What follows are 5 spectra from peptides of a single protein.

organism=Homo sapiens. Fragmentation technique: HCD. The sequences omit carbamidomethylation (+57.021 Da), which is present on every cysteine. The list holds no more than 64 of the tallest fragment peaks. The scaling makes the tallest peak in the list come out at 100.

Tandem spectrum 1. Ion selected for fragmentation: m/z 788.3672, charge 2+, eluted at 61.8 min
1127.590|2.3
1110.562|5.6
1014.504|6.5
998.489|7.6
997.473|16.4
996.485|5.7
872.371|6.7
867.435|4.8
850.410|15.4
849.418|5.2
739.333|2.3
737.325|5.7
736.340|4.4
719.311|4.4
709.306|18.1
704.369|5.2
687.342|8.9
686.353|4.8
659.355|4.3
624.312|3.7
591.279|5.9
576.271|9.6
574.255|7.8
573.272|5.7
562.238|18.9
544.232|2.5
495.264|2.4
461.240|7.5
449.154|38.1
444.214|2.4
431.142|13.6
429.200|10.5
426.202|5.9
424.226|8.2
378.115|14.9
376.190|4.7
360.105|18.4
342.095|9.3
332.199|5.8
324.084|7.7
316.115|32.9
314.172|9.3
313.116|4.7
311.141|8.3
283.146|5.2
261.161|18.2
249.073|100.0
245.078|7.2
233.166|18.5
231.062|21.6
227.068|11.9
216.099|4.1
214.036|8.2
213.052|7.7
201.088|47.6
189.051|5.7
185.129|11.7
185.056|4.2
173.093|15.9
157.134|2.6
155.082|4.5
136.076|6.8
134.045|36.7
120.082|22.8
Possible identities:
  FIDNTLYFIAEDD (confidence 0.99)
Explained peaks: 134.05 -> y1 | 249.07 -> y2 | 378.12 -> y3 | 449.15 -> y4 | 562.24 -> y5 | 709.31 -> y6 | 872.37 -> y7 | 261.16 -> b2 | 376.19 -> b3 | 591.28 -> b5 | 704.37 -> b6 | 867.44 -> b7 | 1014.50 -> b8 | 1127.59 -> b9 | 231.06 -> y2-H2O | 360.11 -> y3-H2O | 431.14 -> y4-H2O | 544.23 -> y5-H2O | 573.27 -> b5-H2O | 574.26 -> b5-NH3 | 686.35 -> b6-H2O | 687.34 -> b6-NH3 | 849.42 -> b7-H2O | 850.41 -> b7-NH3 | 996.49 -> b8-H2O | 997.47 -> b8-NH3 | 1110.56 -> b9-NH3 | 233.17 -> a2 | 157.13 -> int IA-CO | 173.09 -> int AE-CO | 185.13 -> int IA | 201.09 -> int AE | 216.10 -> int NT | 227.07 -> int ED-H2O | 245.08 -> int ED | 283.15 -> int YF-CO | 311.14 -> int YF | 314.17 -> int IAE | 316.12 -> int AED | 332.20 -> int FIA | 424.23 -> int LYF | 429.20 -> int IAED | 444.21 -> int IDNT | 461.24 -> int FIAE | 495.26 -> int YFIA | 120.08 -> F immonium | 136.08 -> Y immonium

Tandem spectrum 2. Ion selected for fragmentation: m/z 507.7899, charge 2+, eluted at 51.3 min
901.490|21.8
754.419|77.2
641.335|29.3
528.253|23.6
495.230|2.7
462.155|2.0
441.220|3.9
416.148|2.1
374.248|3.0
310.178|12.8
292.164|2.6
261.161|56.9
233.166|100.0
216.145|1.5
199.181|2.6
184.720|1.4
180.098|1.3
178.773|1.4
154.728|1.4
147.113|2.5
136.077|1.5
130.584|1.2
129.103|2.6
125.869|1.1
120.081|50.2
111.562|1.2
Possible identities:
  IFIISMYK (confidence 0.99)
Explained peaks: 147.11 -> y1 | 310.18 -> y2 | 441.22 -> y3 | 528.25 -> y4 | 641.34 -> y5 | 754.42 -> y6 | 901.49 -> y7 | 261.16 -> b2 | 374.25 -> b3 | 129.10 -> y1-H2O | 233.17 -> a2 | 495.23 -> int ISMY | 120.08 -> F immonium | 136.08 -> Y immonium

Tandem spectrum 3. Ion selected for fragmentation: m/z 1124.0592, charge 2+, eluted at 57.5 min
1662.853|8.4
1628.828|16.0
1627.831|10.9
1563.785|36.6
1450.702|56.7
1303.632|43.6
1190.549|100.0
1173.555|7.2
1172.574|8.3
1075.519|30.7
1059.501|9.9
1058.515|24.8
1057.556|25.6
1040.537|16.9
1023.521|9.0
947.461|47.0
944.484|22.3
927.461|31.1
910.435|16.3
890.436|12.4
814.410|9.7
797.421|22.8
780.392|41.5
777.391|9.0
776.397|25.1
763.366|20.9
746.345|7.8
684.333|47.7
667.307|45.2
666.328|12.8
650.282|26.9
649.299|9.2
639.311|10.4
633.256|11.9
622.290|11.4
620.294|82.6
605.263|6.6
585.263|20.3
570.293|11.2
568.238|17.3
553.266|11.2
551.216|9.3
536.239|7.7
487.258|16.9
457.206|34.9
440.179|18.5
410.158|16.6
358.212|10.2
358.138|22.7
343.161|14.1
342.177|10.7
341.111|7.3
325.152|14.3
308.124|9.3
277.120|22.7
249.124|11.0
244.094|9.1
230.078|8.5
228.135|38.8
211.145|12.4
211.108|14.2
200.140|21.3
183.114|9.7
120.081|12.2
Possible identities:
  NLNDQVLFIDQGNRPLFED (confidence 0.99)
Explained peaks: 410.16 -> y3 | 620.29 -> y5 | 776.40 -> y6 | 890.44 -> y7 | 947.46 -> y8 | 1075.52 -> y9 | 1190.55 -> y10 | 1303.63 -> y11 | 1450.70 -> y12 | 1563.79 -> y13 | 1662.85 -> y14 | 228.14 -> b2 | 342.18 -> b3 | 457.21 -> b4 | 585.26 -> b5 | 684.33 -> b6 | 797.42 -> b7 | 944.48 -> b8 | 1627.83 -> b14 | 814.41 -> b14^2+ | 1058.52 -> y18-NH3^2+ | 211.11 -> b2-NH3 | 325.15 -> b3-NH3 | 440.18 -> b4-NH3 | 568.24 -> b5-NH3 | 666.33 -> b6-H2O | 667.31 -> b6-NH3 | 780.39 -> b7-NH3 | 927.46 -> b8-NH3 | 1040.54 -> b9-NH3 | 200.14 -> a2 | 211.15 -> int PL | 230.08 -> int ND | 244.09 -> int DQ | 249.12 -> int FE-CO | 277.12 -> int FE | 343.16 -> int LND | 358.14 -> int NDQ | 358.21 -> int PLF | 487.26 -> int PLFE | 120.08 -> F immonium | 1628.83 -> b14 M+1

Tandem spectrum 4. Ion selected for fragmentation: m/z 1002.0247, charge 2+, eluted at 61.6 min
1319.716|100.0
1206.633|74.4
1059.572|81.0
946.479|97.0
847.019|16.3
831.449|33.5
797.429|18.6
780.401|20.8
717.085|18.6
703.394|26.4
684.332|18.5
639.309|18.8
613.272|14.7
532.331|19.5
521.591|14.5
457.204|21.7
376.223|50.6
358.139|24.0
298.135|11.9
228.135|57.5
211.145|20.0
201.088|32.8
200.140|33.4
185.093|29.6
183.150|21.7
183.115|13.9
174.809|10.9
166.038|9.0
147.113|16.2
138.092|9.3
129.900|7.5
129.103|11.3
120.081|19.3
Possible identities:
  NLNDQVLFIDQGNRPLF (confidence 0.99)
Explained peaks: 376.22 -> y3 | 532.33 -> y4 | 703.39 -> y6 | 831.45 -> y7 | 946.48 -> y8 | 1059.57 -> y9 | 1206.63 -> y10 | 1319.72 -> y11 | 228.14 -> b2 | 457.20 -> b4 | 684.33 -> b6 | 797.43 -> b7 | 780.40 -> b7-NH3 | 200.14 -> a2 | 183.15 -> int PL-CO | 211.15 -> int PL | 358.14 -> int NDQ | 120.08 -> F immonium

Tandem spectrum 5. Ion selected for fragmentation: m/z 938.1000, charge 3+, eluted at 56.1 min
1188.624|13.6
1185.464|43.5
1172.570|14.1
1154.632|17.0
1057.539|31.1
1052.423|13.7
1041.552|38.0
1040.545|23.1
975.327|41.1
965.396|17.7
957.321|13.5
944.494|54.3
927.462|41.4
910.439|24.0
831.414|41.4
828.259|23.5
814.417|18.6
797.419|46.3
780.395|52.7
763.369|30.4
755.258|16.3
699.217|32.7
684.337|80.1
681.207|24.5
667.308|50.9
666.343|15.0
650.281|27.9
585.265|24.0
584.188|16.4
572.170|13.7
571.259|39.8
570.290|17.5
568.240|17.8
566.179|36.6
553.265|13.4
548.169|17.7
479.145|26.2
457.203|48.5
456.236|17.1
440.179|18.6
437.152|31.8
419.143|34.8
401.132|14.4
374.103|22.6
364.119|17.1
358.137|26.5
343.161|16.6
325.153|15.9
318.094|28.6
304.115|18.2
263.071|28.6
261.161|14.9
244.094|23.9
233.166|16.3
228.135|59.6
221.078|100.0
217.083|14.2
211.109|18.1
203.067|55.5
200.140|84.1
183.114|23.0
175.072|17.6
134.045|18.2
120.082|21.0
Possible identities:
  NLNDQVLFIDQGNRPLFEDM(+15.99)TDSD (confidence 0.99)
Explained peaks: 134.05 -> y1 | 221.08 -> y2 | 437.15 -> y4 | 584.19 -> y5 | 699.22 -> y6 | 828.26 -> y7 | 975.33 -> y8 | 1185.46 -> y10 | 228.14 -> b2 | 457.20 -> b4 | 585.27 -> b5 | 684.34 -> b6 | 797.42 -> b7 | 944.49 -> b8 | 814.42 -> b14^2+ | 1057.54 -> b18^2+ | 203.07 -> y2-H2O | 318.09 -> y3-H2O | 419.14 -> y4-H2O | 566.18 -> y5-H2O | 681.21 -> y6-H2O | 957.32 -> y8-H2O | 211.11 -> b2-NH3 | 325.15 -> b3-NH3 | 440.18 -> b4-NH3 | 568.24 -> b5-NH3 | 667.31 -> b6-NH3 | 780.40 -> b7-NH3 | 927.46 -> b8-NH3 | 1040.55 -> b9-NH3 | 200.14 -> a2 | 217.08 -> int TD | 233.17 -> int LF-CO | 244.09 -> int DQ | 261.16 -> int LF | 263.07 -> int DM(+15.99) | 304.12 -> int TDS | 343.16 -> int LND | 358.14 -> int NDQ | 364.12 -> int DM(+15.99)T | 456.24 -> int QGNR | 479.15 -> int DM(+15.99)TD | 120.08 -> F immonium

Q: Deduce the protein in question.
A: Interleukin-18 (IL18, Q14116).

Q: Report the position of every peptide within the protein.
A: FIDNTLYFIAEDD (18-30), NLNDQVLFIDQGNRPLF (50-66), NLNDQVLFIDQGNRPLFED (50-68), NLNDQVLFIDQGNRPLFEDMTDSD (50-73), IFIISMYK (82-89).

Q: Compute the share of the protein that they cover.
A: In residues: 45 of 193, or 23%.